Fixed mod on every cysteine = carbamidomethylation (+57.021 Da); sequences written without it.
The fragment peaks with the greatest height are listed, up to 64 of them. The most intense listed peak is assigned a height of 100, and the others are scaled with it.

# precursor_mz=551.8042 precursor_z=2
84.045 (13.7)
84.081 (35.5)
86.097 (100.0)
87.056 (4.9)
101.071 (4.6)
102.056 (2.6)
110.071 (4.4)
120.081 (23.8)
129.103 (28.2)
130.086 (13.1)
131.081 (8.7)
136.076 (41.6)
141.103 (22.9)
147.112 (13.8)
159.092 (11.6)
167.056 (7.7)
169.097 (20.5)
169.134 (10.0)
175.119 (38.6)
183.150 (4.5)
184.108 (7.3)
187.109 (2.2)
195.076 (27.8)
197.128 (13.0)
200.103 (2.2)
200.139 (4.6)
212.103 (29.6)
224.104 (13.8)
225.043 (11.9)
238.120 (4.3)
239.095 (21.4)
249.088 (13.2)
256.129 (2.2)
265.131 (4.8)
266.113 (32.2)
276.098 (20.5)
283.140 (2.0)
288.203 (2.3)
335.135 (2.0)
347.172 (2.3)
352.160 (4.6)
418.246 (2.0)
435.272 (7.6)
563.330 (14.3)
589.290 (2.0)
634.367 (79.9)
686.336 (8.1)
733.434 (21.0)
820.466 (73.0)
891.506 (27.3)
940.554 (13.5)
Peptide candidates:
* NPASVAQFLR (confidence 0.99)
Formula: C49H79N15O14 | Precursor mass error: +0.7 ppm | Intensity explained: 65% | Backbone bonds with an ion: 8 of 9 | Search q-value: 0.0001 | Precursor neutral mass: 1101.594 Da | Residues the ladder does not order: N1-P2
Ions assigned:
84.045 (13.7) "immonium Q-NH3"
84.081 (35.5) "?"
86.097 (100.0) "immonium L/I"
87.056 (4.9) "a1"
101.071 (4.6) "immonium Q"
102.056 (2.6) "?"
110.071 (4.4) "?"
120.081 (23.8) "immonium F"
129.103 (28.2) "?"
130.086 (13.1) "?"
131.081 (8.7) "?"
136.076 (41.6) "?"
141.103 (22.9) "int(PA-CO)"
147.112 (13.8) "?"
159.092 (11.6) "?"
167.056 (7.7) "?"
169.097 (20.5) "int(PA)"
169.134 (10.0) "?"
175.119 (38.6) "y1"
183.150 (4.5) "?"
184.108 (7.3) "a2"
187.109 (2.2) "int(SV)"
195.076 (27.8) "b2-NH3"
197.128 (13.0) "?"
200.103 (2.2) "int(AQ)"
200.139 (4.6) "?"
212.103 (29.6) "b2"
224.104 (13.8) "?"
225.043 (11.9) "?"
238.120 (4.3) "int(PAS-H2O)"
239.095 (21.4) "?"
249.088 (13.2) "?"
256.129 (2.2) "int(PAS)"
265.131 (4.8) "b3-H2O"
266.113 (32.2) "b3-NH3"
276.098 (20.5) "?"
283.140 (2.0) "b3"
288.203 (2.3) "y2"
335.135 (2.0) "?"
347.172 (2.3) "int(AQF)"
352.160 (4.6) "b4-H2O"
418.246 (2.0) "y3-NH3"
435.272 (7.6) "y3"
563.330 (14.3) "y4"
589.290 (2.0) "?"
634.367 (79.9) "y5"
686.336 (8.1) "?"
733.434 (21.0) "y6"
820.466 (73.0) "y7"
891.506 (27.3) "y8"
940.554 (13.5) "?"

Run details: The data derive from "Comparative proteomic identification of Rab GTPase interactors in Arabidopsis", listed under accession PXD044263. Sample origin: Arabidopsis thaliana. Sample conditions: strain: Col-0; material: roots; treatment: naphthyl acetic acid; dose: 5 µM; time: 3 days after treatment (17 days growth); medium: 0.3x Murashige and Skoog, 1% sucrose, liquid; extract: anti-GFP co-immunoprecipitation of crosslinked microsomes. Protease for the digest: trypsin. The spectra were recorded on Q Exactive.